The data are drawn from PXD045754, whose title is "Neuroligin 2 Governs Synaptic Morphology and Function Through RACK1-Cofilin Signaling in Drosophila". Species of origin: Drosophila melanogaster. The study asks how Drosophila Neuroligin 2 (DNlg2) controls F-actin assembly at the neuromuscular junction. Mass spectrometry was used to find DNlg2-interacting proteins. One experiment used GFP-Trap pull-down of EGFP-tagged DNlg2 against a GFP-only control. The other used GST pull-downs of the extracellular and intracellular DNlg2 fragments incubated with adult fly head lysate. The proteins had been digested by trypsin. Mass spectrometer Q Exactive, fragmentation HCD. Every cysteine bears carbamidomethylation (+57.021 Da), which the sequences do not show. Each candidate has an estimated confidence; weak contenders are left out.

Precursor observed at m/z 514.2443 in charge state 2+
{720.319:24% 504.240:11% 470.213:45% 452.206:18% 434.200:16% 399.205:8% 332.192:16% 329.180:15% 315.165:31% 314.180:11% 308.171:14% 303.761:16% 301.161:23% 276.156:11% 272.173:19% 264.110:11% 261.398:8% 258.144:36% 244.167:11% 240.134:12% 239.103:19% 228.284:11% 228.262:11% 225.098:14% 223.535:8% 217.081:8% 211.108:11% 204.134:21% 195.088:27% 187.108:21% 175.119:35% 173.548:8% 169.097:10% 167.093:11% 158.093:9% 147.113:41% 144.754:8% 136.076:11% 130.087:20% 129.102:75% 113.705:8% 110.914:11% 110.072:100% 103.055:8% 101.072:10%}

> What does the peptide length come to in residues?
The peptide has 10 residues.

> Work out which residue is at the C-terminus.
Lysine, i.e. K.

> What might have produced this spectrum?
IGHSEGDQGK, confident

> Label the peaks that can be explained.
mz,ion
147.113,y1
204.134,y2
332.192,y3
504.240,y5
720.319,y7
308.171,b3
129.102,y1-18
130.087,y1-17
187.108,y2-17
314.180,y3-18
315.165,y3-17
101.072,imm Q
110.072,imm H

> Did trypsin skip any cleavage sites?
Zero.

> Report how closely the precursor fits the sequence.
The calculated m/z equals 514.2438; accordingly, the error equals +1.0 ppm.

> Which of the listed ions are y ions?
y1, y2, y3, y5 and y7.